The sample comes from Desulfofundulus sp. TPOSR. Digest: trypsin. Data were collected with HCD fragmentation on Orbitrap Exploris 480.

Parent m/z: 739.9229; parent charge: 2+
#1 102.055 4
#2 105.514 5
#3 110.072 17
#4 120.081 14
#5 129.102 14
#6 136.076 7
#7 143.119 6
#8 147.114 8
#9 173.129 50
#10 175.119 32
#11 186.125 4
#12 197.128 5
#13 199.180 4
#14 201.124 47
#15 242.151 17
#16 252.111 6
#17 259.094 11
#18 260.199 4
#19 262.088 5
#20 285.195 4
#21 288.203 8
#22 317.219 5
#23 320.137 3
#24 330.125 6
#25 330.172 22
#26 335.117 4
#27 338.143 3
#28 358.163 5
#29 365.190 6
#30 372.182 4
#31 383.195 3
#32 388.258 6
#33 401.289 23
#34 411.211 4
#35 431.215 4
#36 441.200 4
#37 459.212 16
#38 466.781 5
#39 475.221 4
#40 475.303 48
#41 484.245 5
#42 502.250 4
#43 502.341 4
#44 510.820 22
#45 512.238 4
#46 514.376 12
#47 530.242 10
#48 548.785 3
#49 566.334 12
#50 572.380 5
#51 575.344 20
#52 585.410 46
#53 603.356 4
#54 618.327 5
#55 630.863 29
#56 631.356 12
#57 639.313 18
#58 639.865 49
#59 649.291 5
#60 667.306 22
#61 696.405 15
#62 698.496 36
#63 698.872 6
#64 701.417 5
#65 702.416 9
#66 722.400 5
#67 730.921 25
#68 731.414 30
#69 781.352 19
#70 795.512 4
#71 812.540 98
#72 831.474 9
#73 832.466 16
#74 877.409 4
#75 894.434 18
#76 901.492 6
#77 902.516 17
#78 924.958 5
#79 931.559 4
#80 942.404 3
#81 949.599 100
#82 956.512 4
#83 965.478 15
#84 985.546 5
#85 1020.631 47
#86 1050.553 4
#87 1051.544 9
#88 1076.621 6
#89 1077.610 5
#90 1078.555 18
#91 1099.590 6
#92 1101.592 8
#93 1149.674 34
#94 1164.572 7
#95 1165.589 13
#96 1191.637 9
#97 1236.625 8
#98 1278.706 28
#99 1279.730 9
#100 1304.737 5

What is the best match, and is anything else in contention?
SLEEAHNIAILLR
Confidence in the match: 99%

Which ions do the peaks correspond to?
175.12 y1+, 288.20 y2+, 401.29 y3+, 514.38 y4+, 585.41 y5+, 698.50 y6+, 812.54 y7+, 949.60 y8+, 475.30 y8++, 1020.63 y9+, 510.82 y9++, 1149.67 y10+, 575.34 y10++, 1278.71 y11+, 639.87 y11++, 696.41 y12++, 201.12 b2+, 330.17 b3+, 459.21 b4+, 530.24 b5+, 667.31 b6+, 781.35 b7+, 894.43 b8+, 965.48 b9+, 1078.56 b10+, 1191.64 b11+, 1304.74 b12+, 795.51 y7-NH3+, 466.78 y8-NH3++, 566.33 y10-H2O++, 630.86 y11-H2O++, 631.36 y11-NH3++, 441.20 b4-H2O+, 512.24 b5-H2O+, 649.29 b6-H2O+, 877.41 b8-NH3+, 173.13 a2+, 431.22 a4+, 502.25 a5+, 639.31 a6+, 730.92 prec-H2O++, 731.41 prec-NH3++, 252.11 int(HN), 259.09 int(EE), 102.06 imm. E, 110.07 imm. H

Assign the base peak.
The signal at m/z 949.599 is annotated y8+: the last 8 residues (HNIAILLR), charge 1+.

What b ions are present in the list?
b2, b3, b4, b5, b6, b7, b8, b9, b10, b11 and b12.